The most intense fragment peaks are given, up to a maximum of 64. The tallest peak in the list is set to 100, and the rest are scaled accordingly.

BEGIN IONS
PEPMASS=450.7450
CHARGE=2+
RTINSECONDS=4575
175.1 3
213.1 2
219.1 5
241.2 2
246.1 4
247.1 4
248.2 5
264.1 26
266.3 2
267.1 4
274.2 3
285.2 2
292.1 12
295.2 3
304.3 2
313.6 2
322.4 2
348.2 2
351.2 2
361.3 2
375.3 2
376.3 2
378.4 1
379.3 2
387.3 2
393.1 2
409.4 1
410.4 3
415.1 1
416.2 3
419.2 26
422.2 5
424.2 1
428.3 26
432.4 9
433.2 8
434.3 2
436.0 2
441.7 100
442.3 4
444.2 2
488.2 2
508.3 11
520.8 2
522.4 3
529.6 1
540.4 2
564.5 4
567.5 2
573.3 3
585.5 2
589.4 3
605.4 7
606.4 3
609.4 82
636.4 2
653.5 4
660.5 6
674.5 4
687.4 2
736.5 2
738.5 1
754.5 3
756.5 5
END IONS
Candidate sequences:
* [Carbamidomethyl]-SFTFITK (prob. 0.80)
Observed mass: 899.475 Da
Ions assigned:
y2	248.2
y3	361.3
y4	508.3
y5	609.4
y6	756.5
b2	292.1
b3	393.1
b4	540.4
b5	653.5
b6	754.5
b2-H2O	274.2
a2	264.1
precursor-H2O²⁺	441.7

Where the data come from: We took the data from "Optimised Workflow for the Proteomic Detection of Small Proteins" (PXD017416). Taxonomy: Bacillus subtilis subsp. subtilis str. 168. It compares small protein enrichment on small-pore solid phase material, alternative proteases to trypsin (Lys-C, Arg-C, chymotrypsin) and a proteogenomic search database, and applies the protocol to cells grown under 14 conditions. Peptides were produced with trypsin as the protease. Fragmented using CID. The fragment scans are low resolution (about ±0.5 m/z).